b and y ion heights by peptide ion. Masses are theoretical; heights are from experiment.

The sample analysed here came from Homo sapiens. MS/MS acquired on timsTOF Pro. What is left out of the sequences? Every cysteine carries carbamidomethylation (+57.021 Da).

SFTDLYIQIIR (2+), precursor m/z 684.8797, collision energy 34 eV
235.108 439 b2
288.203 319 y2
336.155 381 b3
401.287 257 y3
451.182 39 b4
529.346 824 y4
564.266 303 b5
642.430 567 y5
727.330 218 b6
805.493 999 y6
840.414 86 b7
918.577 579 y7
968.472 136 b8
1033.604 459 y8
1134.652 307 y9

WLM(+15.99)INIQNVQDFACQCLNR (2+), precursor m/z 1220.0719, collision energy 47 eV
447.206 783 b3
560.290 979 b4
674.333 548 b5
690.335 999 y5
1029.519 685 b8
1128.587 999 b9
1311.557 920 y10

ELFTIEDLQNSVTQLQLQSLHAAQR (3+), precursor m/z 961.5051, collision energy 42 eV
243.134 603 b2
374.215 198 y3
390.202 735 b3
391.717 688 y7^2
445.252 537 y4
491.250 613 b4
576.318 820 y10^2
582.311 650 y5
604.334 471 b5
632.860 471 y11^2
695.395 999 y6
733.377 735 b6
747.413 528 y13^2
782.427 650 y7
840.463 452 y15^2
848.404 405 b7
897.484 528 y16^2
910.485 396 y8
961.488 914 b8
961.514 94 y17^2
1018.056 509 y18^2
1023.569 443 y9
1075.569 462 y19^2
1089.546 386 b9
1140.091 396 y20^2
1151.628 254 y10
1196.633 396 y21^2
1203.589 207 b10
1247.156 584 y22^2
1320.691 622 y23^2
1392.771 452 y12
1493.818 424 y13

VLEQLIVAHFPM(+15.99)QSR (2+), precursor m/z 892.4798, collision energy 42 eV
213.160 315 b2
262.151 95 y2
342.202 104 b3
390.210 172 y3
470.261 226 b4
537.245 100 y4
583.345 999 b5
634.298 580 y5
696.429 220 b6
781.366 498 y6
795.497 137 b7
866.535 147 b8
918.425 311 y7
989.462 209 y8
1003.594 75 b9
1088.531 168 y9
1150.662 259 b10
1201.615 104 y10
1314.699 46 y11
1442.757 83 y12
1571.800 56 y13

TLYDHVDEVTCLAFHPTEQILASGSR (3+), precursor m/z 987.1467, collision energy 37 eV
319.172 659 y3
406.204 489 y4
477.242 808 y5
493.229 446 b4
579.809 978 y11^2
590.326 393 y6
630.288 999 b5
703.410 935 y7
729.357 446 b6
759.351 659 b13^2
813.934 584 y15^2
831.468 765 y8
844.384 255 b7
893.949 510 y16^2
901.414 553 b15^2
960.511 563 y9
994.007 106 y18^2
1000.465 531 b17^2
1058.528 584 y19^2
1072.495 351 b9
1116.042 372 y20^2
1158.611 372 y11
1165.576 691 y21^2
1173.542 393 b10
1234.105 478 y22^2
1242.099 893 b21^2

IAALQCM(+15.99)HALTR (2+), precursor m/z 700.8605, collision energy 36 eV
256.166 988 b3
276.167 892 y2
369.250 999 b4
389.251 601 y3
460.288 655 y4
497.308 483 b5
597.347 644 y5
657.339 655 b6
744.382 719 y6
904.413 354 y7
941.433 548 b8
1012.470 258 b9
1032.471 118 y8
1125.554 698 b10
1145.555 623 y9
1216.593 365 y10
1287.630 698 y11

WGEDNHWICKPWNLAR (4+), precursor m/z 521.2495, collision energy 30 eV
359.240 178 y3
378.711 80 y6^2
442.759 231 y7^2
473.283 222 y4
488.178 71 b4
522.774 124 y8^2
579.316 70 y9^2
602.221 51 b5
659.362 174 y5
663.788 105 b10^2
672.356 78 y10^2
739.279 111 b6
740.885 129 y11^2
756.415 999 y6
862.375 58 b13^2
884.510 115 y7
1044.541 126 y8

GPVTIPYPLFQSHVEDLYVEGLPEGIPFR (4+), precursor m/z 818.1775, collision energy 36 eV
408.224 637 y7^2
419.240 268 y3
468.282 189 b5
589.346 621 y5
718.388 307 y6
815.441 999 y7
890.949 621 b16^2
928.525 362 y8
985.547 330 y9
1029.021 346 y18^2
1029.023 456 b18^2
1078.557 370 b19^2
1114.589 881 y10
1213.658 330 y11

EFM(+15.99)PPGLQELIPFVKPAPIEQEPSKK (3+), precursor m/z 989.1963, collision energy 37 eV
277.118 591 b2
424.154 999 b3
459.293 551 y4
521.206 392 b4
612.335 440 y11^2
675.281 512 b6
716.394 743 y6
788.365 88 b7
845.436 496 y7
847.977 496 y15^2
904.519 679 y16^2
916.423 280 b8
1025.583 80 y18^2
1055.573 264 y9
1089.612 408 y19^2
1125.598 503 b20^2
1223.191 392 y22^2
1223.663 160 y11
1271.718 871 y23^2
1346.191 304 b24^2

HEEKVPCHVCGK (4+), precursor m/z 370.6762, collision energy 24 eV
267.109 678 b2
312.161 999 b5^2
364.165 477 y3
396.151 605 b3
429.191 852 y7^2
463.233 678 y4
509.232 871 b8^2
524.246 257 b4
600.292 742 y5
607.294 632 y10^2
760.323 486 y6
857.376 321 y7

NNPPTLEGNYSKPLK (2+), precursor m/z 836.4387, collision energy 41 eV
229.093 324 b2
326.146 310 b3
357.250 999 y3
423.199 171 b4
485.345 190 y4
524.246 138 b5
572.377 160 y5
637.330 261 b6
735.440 179 y6
766.373 261 b7
906.504 227 y8
937.437 123 b9
1035.547 130 y9
1100.501 231 b10
1148.631 201 y10
1249.679 82 y11
1315.628 160 b12
1346.731 82 y12
1443.784 78 y13

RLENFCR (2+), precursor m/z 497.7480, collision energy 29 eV
399.235 500 b3
482.218 463 y3
513.278 899 b4
596.261 218 y4
660.346 227 b5
725.304 363 y5
820.377 454 b6
838.388 999 y6